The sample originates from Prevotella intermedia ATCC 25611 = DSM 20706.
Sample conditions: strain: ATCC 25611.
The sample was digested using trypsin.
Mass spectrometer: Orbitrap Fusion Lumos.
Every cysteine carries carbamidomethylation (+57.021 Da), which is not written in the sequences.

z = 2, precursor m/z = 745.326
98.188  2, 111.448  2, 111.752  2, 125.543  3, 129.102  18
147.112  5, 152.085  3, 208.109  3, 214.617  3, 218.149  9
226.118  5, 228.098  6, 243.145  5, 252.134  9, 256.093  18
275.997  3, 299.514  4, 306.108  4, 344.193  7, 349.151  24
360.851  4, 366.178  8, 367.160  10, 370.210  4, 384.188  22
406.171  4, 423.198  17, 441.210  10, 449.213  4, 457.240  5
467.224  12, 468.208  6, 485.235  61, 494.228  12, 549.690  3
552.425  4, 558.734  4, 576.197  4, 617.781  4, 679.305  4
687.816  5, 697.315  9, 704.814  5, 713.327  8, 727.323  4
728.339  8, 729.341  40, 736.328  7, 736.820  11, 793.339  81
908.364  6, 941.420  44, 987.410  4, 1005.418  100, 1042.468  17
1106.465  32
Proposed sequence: (+26)-DNKTPDPSDM(ox)EAK (favoured)
Peaks accounted for: 147.112 = y1 +K, 218.149 = y2 +A, 494.228 = y4 +M(ox)E, 793.339 = y7 +PSD, 908.364 = y8 +D, 1005.418 = y9 +P, 1106.465 = y10 +T, 617.781 = y11^2 +K, 256.093 = b2 +(+26)-DN, 384.188 = b3 +K, 485.235 = b4 +T, 697.315 = b6 +PD, 129.102 = y1-H2O, 729.341 = y7-CH4SO, 941.420 = y9-CH4SO, 987.410 = y9-H2O, 1042.468 = y10-CH4SO, 366.178 = b3-H2O, 367.160 = b3-NH3, 467.224 = b4-H2O, 468.208 = b4-NH3, 679.305 = b6-H2O, 228.098 = a2, 457.240 = a4, 713.327 = p-CH4SO^2, 736.328 = p-H2O^2, 736.820 = p-NH3^2, 243.145 = internal NK, 344.193 = internal NKT, 576.197 = internal PSDM(ox)E